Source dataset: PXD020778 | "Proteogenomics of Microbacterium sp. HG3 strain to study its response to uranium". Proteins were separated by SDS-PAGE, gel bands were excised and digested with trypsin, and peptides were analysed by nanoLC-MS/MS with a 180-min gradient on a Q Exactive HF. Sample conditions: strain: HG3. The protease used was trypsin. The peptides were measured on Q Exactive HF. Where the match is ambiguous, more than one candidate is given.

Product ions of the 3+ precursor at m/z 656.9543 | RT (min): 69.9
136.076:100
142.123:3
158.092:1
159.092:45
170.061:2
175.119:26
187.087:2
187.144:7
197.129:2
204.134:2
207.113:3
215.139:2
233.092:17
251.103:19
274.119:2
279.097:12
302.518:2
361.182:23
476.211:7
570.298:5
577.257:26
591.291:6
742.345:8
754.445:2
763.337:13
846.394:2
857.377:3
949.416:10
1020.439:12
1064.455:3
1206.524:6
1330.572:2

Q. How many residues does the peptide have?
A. A total of 16 residues.

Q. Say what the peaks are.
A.
175.12 → y1 +R
361.18 → y3 +AD
476.21 → y4 +D
577.26 → y5 +T
763.34 → y6 +W
949.42 → y7 +W
279.10 → b2 +YD
1020.44 → b9
1206.52 → b10 +W
158.09 → y1-NH3
251.10 → a2
136.08 → Imm-Y
159.09 → Imm-W

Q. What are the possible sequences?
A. YDGDGRLQDWWTDADR
Probability: 0.99

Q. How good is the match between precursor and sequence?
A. The theoretical m/z is 656.9539, which gives an error of +0.6 ppm.

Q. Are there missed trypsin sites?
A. The enzyme failed to cut after R6, giving a count of 1.

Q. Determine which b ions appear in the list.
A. b2, b9 and b10.

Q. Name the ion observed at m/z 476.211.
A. Ion y4 is the peak at m/z 476.211: the last 4 residues (DADR), charge 1+.